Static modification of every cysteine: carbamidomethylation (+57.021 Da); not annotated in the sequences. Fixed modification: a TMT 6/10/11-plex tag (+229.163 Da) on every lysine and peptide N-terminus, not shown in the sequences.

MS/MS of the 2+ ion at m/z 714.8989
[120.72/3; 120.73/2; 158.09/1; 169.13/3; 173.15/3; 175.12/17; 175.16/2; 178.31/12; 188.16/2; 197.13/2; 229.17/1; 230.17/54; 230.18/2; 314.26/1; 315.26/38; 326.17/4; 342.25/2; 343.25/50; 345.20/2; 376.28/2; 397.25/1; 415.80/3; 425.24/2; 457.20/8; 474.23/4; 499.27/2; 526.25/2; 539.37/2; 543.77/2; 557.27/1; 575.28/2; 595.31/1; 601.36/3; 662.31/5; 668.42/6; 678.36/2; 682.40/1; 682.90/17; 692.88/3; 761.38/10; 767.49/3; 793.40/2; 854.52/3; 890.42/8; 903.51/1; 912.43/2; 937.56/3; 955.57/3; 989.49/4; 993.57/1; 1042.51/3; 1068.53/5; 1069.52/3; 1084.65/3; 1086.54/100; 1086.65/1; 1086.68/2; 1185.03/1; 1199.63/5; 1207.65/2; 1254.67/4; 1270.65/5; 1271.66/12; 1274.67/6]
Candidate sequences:
* IPVEVSTPSDR, 99%
Formula: C59[13C]4H106N15[15N]O21; Calculated monoisotopic mass: 1427.7823 Da; Precursor error: +0.7 ppm; Backbone bonds with an ion: 8 of 10; Source protein: Ferredoxin C 2, chloroplastic (FDC2, Q9C7Y4); Taxon: Arabidopsis thaliana; Residues whose order the peaks leave open: P8-D10
Annotation:
y10 1086.54
cleaved tag 230.17
b1 343.25
a1 315.26
y1 175.12
y7 761.38
y8 890.42
y4-NH3 457.20
b4 668.42
y10-H2O 1068.53
y6 662.31
y4 474.23
b10 1254.67
y9 989.49
PVE internal 326.17
PV-CO internal 169.13
b7 955.57
b6 854.52
b5 767.49
b7-H2O 937.56
y10-NH3 1069.52
b3 539.37
PVEV internal 425.24
PV internal 197.13
y5 575.28
y10^2+ 543.77
y5-H2O 557.27
y1-NH3 158.09

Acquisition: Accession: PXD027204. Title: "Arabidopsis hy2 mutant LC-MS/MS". Derived from Arabidopsis thaliana. enzyme=trypsin. Setup: Orbitrap Fusion Lumos, HCD.